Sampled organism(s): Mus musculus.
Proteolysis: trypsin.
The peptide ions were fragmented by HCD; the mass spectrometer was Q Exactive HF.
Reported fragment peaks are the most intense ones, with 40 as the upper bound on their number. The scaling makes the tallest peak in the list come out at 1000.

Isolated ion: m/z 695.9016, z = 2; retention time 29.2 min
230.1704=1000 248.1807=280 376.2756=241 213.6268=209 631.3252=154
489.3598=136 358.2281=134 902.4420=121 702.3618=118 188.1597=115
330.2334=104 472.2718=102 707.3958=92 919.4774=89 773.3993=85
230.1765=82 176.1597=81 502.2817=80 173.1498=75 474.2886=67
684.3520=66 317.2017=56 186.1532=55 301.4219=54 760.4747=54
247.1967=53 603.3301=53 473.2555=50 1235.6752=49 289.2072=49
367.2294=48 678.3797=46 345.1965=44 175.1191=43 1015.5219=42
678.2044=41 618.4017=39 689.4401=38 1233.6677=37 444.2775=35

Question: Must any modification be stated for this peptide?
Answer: Yes; a TMT 6/10/11-plex tag on the N-terminus and a TMT 6/10/11-plex tag on K9.

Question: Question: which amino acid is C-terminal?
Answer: That is lysine (K).

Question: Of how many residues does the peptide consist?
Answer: It contains 9 residues.

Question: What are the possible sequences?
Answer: (+229.16)-SGQEAAELK(+229.16) (99%)

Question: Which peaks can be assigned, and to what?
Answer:
230.1704 → intact tag
289.2072 → a1
317.2017 → b1
376.2756 → y1
474.2886 → a3
489.3598 → y2
502.2817 → b3
603.3301 → a4
618.4017 → y3
631.3252 → b4
684.3520 → b5-H2O
689.4401 → y4
702.3618 → b5
760.4747 → y5
773.3993 → b6
902.4420 → b7
1015.5219 → b8

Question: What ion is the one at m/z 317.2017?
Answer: The m/z 317.2017 peak is b1, meaning the first residue (S), charge 1+.

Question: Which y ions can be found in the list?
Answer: y1, y2, y3, y4 and y5.